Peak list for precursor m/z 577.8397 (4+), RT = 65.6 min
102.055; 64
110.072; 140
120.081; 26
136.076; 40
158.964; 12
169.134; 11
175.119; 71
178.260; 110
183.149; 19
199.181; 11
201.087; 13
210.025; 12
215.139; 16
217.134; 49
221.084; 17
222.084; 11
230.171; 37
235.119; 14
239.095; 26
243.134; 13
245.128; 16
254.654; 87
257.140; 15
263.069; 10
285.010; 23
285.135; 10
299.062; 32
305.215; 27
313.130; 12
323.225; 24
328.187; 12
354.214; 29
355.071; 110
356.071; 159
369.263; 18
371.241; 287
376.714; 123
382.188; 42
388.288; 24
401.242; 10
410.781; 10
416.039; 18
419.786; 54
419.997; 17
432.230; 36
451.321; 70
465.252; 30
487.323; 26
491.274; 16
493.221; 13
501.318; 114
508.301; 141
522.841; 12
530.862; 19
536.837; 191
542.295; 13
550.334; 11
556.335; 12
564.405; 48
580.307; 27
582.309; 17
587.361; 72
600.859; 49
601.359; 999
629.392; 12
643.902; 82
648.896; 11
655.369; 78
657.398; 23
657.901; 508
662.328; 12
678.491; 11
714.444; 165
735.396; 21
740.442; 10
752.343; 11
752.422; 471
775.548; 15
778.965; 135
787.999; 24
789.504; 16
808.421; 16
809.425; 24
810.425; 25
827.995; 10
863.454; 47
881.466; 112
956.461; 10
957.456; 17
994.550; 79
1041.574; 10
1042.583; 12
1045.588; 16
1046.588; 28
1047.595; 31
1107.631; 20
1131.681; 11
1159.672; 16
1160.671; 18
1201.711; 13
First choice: (+304.21)-K(+304.21)TYAEILEPFHPVR
Confidence in the match: very strong, 99%
Could also be: -
Modified residues: a TMTpro tag on the N-terminus and a TMTpro tag on K1
Monoisotopic mass: 2307.3236 Da
Error: +2.6 ppm
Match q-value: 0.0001
Source protein: NADH dehydrogenase [ubiquinone] 1 subunit C2 (Ndufc2, Q9CQ54)
Observed mass: 2307.330 Da
What each peak is: y1 at 175.119, y3 at 371.241, y4 at 508.301, y4(2+) at 254.654, y5 at 655.369, y5(2+) at 328.187, y6 at 752.422, y6(2+) at 376.714, y7 at 881.466, y8 at 994.550, y9 at 1107.631, b1(2+) at 369.263, b2(2+) at 419.786, b3(2+) at 501.318, b4(2+) at 536.837, b5 at 1201.711, b5(2+) at 601.359, b6(2+) at 657.901, b7(2+) at 714.444, b8(2+) at 778.965, y3-NH3 at 354.214, y4-NH3 at 491.274, y6-NH3 at 735.396, y7-H2O at 863.454, y7-H2O(2+) at 432.230, b2-H2O(2+) at 410.781, b6-H2O(2+) at 648.896, int(AE) at 201.087, int(EI-CO) at 215.139, int(PF-CO) at 217.134, int(HP) at 235.119, int(EI) at 243.134, int(PF) at 245.128, int(FH-CO) at 257.140, int(FH) at 285.135, int(PFH) at 382.188, immonium E at 102.055, immonium H at 110.072, immonium F at 120.081, immonium Y at 136.076, whole tag at 305.215

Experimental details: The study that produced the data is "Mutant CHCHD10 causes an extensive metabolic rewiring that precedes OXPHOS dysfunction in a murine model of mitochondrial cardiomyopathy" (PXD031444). The sample comes from Mus musculus. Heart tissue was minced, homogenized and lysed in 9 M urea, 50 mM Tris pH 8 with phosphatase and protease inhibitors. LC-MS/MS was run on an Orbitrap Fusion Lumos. The protease here was trypsin. Instrument = Orbitrap Fusion Lumos; fragmentation = HCD.